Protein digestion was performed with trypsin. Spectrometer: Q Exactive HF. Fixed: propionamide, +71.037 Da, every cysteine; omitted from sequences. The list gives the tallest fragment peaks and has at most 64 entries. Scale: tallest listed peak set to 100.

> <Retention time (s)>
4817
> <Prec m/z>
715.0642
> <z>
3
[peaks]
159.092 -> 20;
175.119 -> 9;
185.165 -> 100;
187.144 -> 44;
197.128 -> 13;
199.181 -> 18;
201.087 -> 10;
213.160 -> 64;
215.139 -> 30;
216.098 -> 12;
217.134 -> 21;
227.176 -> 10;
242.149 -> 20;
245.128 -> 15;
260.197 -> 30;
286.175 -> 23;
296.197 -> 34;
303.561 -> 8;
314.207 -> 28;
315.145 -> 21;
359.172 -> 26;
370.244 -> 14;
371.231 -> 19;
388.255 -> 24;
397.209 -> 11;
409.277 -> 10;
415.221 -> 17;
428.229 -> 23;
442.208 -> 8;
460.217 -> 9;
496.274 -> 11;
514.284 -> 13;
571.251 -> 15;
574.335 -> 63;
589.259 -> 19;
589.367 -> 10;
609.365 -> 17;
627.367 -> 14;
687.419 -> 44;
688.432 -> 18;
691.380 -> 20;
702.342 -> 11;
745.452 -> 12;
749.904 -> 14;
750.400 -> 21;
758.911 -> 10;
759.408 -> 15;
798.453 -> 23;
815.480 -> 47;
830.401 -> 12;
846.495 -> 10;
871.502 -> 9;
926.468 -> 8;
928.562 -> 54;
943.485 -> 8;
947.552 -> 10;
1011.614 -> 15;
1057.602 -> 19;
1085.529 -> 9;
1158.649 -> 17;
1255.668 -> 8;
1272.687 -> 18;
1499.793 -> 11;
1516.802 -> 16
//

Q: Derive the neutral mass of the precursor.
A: Computed: 2142.171 Da. Method: (m/z − 1.00728) × 3.

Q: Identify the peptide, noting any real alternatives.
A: IVTIAEPFNTELQLWQIK
Certainty: confident, 99%
Close rivals: none close

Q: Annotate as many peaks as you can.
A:
  159.092 immonium W
  185.165 a2+
  187.144 TI-CO internal
  197.128 TI-H2O internal
  201.087 AE internal
  213.160 b2+
  215.139 TI internal
  216.098 NT internal
  217.134 PF-CO internal
  242.149 LQ internal
  245.128 PF internal
  260.197 y2+
  286.175 TIA internal
  296.197 b3-H2O+
  314.207 b3+
  315.145 WQ internal
  359.172 PFN internal
  370.244 y3-H2O+
  371.231 y3-NH3+
  388.255 y3+
  409.277 b4-H2O+
  415.221 TIAE internal
  428.229 QLW internal
  460.217 PFNT internal
  574.335 y4+
  589.259 PFNTE internal
  609.365 b6-H2O+
  627.367 b6+
  687.419 y5+
  702.342 PFNTEL internal
  749.904 y12-H2O++
  750.400 y12-NH3++
  758.911 y12++
  759.408 y12++ M+1
  798.453 y6-NH3+
  815.480 y6+
  928.562 y7+
  1057.602 y8+
  1158.649 y9+
  1255.668 y10-NH3+
  1272.687 y10+
  1499.793 y12-NH3+

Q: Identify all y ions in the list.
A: y2, y3, y4, y5, y6, y7, y8, y9, y10 and y12.

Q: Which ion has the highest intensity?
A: The ion observed at m/z 185.165 is a2+. It represents the first 2 residues (IV), charge 1+, minus CO.

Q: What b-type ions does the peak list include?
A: b2, b3 and b6.

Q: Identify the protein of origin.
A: Glutamyl aminopeptidase (ENPEP, Q32LQ0), residues 893 to 910.